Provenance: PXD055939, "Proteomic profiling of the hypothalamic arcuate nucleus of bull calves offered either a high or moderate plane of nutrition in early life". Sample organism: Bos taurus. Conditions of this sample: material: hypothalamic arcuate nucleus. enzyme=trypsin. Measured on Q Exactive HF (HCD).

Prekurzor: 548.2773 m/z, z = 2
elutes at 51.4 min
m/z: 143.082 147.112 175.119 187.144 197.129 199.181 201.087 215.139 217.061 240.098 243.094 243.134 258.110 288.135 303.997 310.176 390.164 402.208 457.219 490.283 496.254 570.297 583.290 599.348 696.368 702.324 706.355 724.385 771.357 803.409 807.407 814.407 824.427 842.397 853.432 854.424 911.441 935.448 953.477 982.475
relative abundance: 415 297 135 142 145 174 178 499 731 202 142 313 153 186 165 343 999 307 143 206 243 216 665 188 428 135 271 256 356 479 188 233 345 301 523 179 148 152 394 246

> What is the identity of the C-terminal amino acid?
Lysine (K).

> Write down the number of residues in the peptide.
It has 9 residues.

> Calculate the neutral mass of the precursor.
(m/z − 1.00728) × 2 = 1094.540 Da.

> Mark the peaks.
147.112: y(1) +K, 310.176: y(2) +Y, 496.254: y(3) +W, 583.290: y(4) +S, 696.368: y(5) +I, 824.427: y(6) +Q, 953.477: y(7) +E, 143.082: b(2) +AA, 807.407: y(6)-NH3, 935.448: y(7)-H2O

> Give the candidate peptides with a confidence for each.
AAEQISWYK - secure, 99%

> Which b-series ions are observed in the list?
b2.

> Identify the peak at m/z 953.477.
Assignment for m/z 953.477: y(7), i.e. the last 7 residues (EQISWYK), charge 1+.

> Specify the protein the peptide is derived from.
Acyl-CoA synthetase short-chain family member 3, mitochondrial (ACSS3, A7MB45), residues 79 to 87.